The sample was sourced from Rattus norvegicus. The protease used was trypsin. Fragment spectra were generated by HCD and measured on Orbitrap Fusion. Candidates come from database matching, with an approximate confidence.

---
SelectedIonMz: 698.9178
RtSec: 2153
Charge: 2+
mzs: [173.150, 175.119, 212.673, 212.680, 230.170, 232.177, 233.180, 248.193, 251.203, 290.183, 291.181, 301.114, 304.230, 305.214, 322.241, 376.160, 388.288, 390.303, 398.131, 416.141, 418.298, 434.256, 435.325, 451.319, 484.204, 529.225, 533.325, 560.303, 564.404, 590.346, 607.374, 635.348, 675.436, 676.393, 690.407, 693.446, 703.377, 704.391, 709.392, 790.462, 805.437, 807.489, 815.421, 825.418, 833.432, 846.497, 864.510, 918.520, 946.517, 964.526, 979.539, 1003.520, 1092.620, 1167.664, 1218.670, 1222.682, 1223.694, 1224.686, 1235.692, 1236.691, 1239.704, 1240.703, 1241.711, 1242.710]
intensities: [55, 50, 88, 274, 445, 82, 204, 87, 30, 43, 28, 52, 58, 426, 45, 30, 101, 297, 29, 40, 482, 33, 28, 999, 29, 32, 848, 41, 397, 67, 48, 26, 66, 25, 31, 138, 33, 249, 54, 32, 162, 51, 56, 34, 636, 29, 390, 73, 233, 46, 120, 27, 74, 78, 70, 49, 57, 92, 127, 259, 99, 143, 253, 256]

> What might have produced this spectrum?
(tmtpro)-LDGNEIK(tmtpro) (secure)

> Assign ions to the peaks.
* 301.114 = internal GNE
* 305.214 = intact tag
* 390.303 = a1
* 416.141 = internal DGNE
* 418.298 = b1
* 451.319 = y1
* 533.325 = b2
* 564.404 = y2
* 590.346 = b3
* 675.436 = y3-18
* 676.393 = a4
* 690.407 = p-17^2+
* 693.446 = y3
* 704.391 = b4
* 790.462 = y4-17
* 805.437 = a5
* 807.489 = y4
* 815.421 = b5-18
* 833.432 = b5
* 846.497 = y5-18
* 864.510 = y5
* 918.520 = a6
* 946.517 = b6
* 979.539 = y6

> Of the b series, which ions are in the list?
b1, b2, b3, b4, b5 and b6.

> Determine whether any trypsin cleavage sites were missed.
None present.

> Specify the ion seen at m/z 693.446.
The peak at m/z 693.446 comes from y3, that is, the last 3 residues (EIK), charge 1+.